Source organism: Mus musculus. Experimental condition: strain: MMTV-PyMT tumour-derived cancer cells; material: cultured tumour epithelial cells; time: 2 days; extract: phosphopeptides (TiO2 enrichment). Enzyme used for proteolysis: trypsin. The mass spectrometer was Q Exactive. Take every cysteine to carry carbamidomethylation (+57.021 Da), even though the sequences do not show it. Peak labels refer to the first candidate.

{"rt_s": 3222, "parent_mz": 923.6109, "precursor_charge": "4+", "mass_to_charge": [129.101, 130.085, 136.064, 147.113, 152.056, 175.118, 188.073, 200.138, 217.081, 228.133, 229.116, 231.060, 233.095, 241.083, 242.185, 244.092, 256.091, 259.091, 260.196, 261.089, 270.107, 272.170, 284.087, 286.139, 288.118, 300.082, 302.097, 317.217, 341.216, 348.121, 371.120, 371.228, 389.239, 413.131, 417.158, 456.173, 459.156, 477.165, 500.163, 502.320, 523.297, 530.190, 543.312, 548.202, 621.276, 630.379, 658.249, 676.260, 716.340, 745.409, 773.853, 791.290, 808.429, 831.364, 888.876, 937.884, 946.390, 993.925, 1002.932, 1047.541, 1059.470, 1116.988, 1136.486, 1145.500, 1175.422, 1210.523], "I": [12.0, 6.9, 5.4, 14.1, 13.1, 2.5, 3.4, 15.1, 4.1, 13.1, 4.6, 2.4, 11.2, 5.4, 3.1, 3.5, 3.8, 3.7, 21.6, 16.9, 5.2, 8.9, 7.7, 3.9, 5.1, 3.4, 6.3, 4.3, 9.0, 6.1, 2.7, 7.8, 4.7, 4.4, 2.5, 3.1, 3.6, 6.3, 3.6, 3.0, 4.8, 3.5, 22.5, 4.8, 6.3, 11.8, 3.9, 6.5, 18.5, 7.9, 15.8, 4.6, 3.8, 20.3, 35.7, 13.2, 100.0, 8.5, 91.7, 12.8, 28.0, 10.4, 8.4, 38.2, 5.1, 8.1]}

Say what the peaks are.
mz,ion
147.11,y1
260.20,y2
389.24,y3
502.32,y4
630.38,y5
745.41,y6
716.34,y12^2+
773.85,y13^2+
831.36,y14^2+
888.88,y15^2+
946.39,y16^2+
1002.93,y17^2+
1059.47,y18^2+
1116.99,y19^2+
1145.50,y20^2+
261.09,b2
348.12,b3
477.17,b4
548.20,b5
676.26,b7
791.29,b8
129.10,y1-H2O
130.09,y1-NH3
242.19,y2-H2O
371.23,y3-H2O
937.88,y16-NH3^2+
993.93,y17-H2O^2+
1136.49,y20-H2O^2+
459.16,b4-H2O
530.19,b5-H2O
658.25,b7-H2O
1175.42,b12-H3PO4
233.10,a2
217.08,ES internal
229.12,DL internal
231.06,DD internal
241.08,EE-H2O internal
244.09,NE internal
259.09,EE internal
270.11,SEA-H2O internal
286.14,GDL internal
288.12,SEA internal
302.10,ADD internal
417.16,ESEA internal

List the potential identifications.
MESEAGADDS[Phospho]AEEGDLLDDDDNEDRGDDQLELK 0.99